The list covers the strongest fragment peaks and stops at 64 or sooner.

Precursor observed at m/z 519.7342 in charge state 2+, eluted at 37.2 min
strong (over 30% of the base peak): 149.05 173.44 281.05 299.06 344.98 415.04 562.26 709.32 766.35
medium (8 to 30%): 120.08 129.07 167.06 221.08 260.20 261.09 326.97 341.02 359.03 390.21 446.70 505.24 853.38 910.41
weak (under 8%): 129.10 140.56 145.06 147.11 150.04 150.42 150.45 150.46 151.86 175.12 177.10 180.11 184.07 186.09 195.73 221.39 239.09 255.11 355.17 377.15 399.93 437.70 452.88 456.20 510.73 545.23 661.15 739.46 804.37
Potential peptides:
  GAGSGFGDTNR (confidence 99%)
Mods: none
Formula: C41H63N15O17
Monoisotopic mass: 1037.4526 Da
Precursor error: +1.2 ppm
Share of listed intensity explained: 40%
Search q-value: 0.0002
Protein match: Coiled-coil domain-containing protein 77 (Ccdc77, Q9CZH8)
Protein positions: 21-31
Taxon: Mus musculus
Assignments: 120.08: imm. F, 129.07: b2, 175.12: y1, 186.09: b3, 255.11: b4-H2O, 355.17: y6 2+, 390.21: y3, 446.70: y9-H2O 2+, 505.24: y4, 510.73: p-H2O 2+, 545.23: y5-NH3, 562.26: y5, 709.32: y6, 766.35: y7, 853.38: y8, 910.41: y9

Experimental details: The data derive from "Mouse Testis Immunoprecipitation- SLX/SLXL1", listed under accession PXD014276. The sample under study is from Mus musculus. Testis lysate IP with SLX/SLXL1 antibody on protein A Dynabeads, on-bead trypsin digestion, C18 desalting, nano LC (C18 50 cm, 180 min gradient), Orbitrap Fusion, data-dependent CID. Conditions of this sample: material: testis lysate; treatment: SLX/SLXL1 antibody immunoprecipitation. The digestion used trypsin. Frag. method: HCD.